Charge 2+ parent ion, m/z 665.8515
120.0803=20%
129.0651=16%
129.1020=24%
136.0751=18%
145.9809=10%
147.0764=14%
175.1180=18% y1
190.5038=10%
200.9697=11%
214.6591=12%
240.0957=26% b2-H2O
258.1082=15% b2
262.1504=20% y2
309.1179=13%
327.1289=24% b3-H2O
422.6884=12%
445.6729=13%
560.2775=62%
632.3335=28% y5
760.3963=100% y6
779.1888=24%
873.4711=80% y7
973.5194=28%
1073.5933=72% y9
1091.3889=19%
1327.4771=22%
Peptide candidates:
- EQSLLQEQLSR [very high, 99%]
Modified residues: none
Matched intensity: 54%
Bond coverage: 6 of 10
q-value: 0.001
Protein match: Protein kinase domain-containing protein (GSPATT00019974001, A0DTB4)
Protein positions: 238-248
Stretches of unproven order: E1-Q2, S3-L4, E7-L9

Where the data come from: Organism of origin: Paramecium tetraurelia. Digestion protease: trypsin. Spectra from timsTOF Pro 2.